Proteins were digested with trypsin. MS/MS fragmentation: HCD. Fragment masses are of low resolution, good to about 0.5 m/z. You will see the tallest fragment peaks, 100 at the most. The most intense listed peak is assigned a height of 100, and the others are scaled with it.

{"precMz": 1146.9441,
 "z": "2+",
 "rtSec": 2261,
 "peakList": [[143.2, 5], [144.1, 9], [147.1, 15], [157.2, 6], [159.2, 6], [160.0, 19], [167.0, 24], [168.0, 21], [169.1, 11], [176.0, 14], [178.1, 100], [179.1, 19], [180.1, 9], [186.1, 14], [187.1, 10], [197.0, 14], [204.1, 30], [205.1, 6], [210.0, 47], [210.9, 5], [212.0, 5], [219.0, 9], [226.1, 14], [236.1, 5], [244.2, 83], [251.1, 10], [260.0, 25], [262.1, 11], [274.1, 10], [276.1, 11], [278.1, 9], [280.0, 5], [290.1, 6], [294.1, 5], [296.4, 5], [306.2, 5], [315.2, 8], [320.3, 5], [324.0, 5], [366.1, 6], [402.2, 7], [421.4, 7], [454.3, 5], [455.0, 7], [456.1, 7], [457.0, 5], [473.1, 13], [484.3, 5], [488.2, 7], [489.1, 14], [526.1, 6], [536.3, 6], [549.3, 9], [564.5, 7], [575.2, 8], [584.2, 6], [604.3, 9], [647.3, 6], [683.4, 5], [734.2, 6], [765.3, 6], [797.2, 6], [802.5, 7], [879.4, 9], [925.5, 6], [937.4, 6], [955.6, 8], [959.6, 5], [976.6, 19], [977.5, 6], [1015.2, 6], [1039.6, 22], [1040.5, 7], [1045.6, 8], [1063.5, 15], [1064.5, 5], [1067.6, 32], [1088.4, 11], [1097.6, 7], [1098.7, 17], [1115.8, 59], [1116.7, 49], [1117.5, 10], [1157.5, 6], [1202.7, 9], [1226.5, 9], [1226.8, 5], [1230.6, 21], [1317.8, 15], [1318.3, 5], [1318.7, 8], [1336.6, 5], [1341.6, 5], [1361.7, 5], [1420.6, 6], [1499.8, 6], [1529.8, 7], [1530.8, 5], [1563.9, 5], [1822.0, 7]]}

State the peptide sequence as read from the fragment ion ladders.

With a charge of 2+, the precursor at m/z 1146.9441 amounts to 2291.874 Da as a neutral molecule.

y ions read from the C-terminal end; the starting point is water plus a proton (19.018):
y1 147.1: +128.1 = K/Q
y2 244.2: +97.1 = P
y3 315.2: +71.0 = A
y4 402.2: +87.0 = S
y6 604.3: +202.1 = a gap that could be A + M, or D + S, or T + T
y8 879.4: +275.1 = a gap that could be C(+57.02) + D, or F + K/Q, or K/Q + M(+15.99)
y9 976.6: +97.2 = P
y10 1063.5: +86.9 = S
y11 1226.5: +163.0 = Y
y12 1420.6: +194.1 = H(+57.02)
MH+ minus the last y ion: 872.3 = residues not identified by this step

b series, read from the N-terminus, starting from a proton (1.007):
b2 143.2: +142.2 = a gap consistent with A + A
b3 306.2: +163.0 = Y
b4 421.4: +115.2 = D
b5 584.2: +162.8 = Y
b 1067.6: +483.4 = residues not identified by this step
b 1230.6: +163.0 = Y
b 1317.8: +87.2 = S
b 1529.8: +212.0 = a gap that could be D + P, or L/I + V

Joining the ladders at b 584.2 and y 1420.6: 289.1 = a gap that could be C(+57.02) + E
Joining the ladders at b 1529.8 and y 879.4: 115.3 = D
Joining the ladders at b 1529.8 and y 604.3: 159.8 = C(+57.02)

Combined: {142.2}YDY{289.1}H[Carbamidomethyl]YSPDC[Carbamidomethyl]{202.1}SAP(K/Q). These steps give only the mass of each gap.

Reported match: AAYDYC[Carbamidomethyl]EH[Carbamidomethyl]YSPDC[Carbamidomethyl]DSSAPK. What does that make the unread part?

Gap 142.2 -> AA (142.074)
Gap 289.1 -> C[Carbamidomethyl]E (289.073)
Gap 202.1 -> DS (202.059)
Peptide mass: 2291.874 Da (calculated).

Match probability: 85%
Explained peaks: 143.2: b2 | 147.1: y1 | 226.1: y2-18 | 244.2: y2 | 278.1: a3 | 306.2: b3 | 315.2: y3 | 402.2: y4 | 421.4: b4 | 489.1: y9(2+) or y5 | 584.2: b5 | 604.3: y6 | 879.4: y8 | 959.6: y9-17 | 976.6: y9 | 977.5: y9 iso1 | 1039.6: a8 | 1045.6: y10-18 | 1063.5: y10 | 1064.5: y10 iso1 | 1067.6: b8 | 1226.5: y11 | 1230.6: b9 | 1317.8: b10 | 1420.6: y12 | 1529.8: b12 | 1530.8: b12 iso1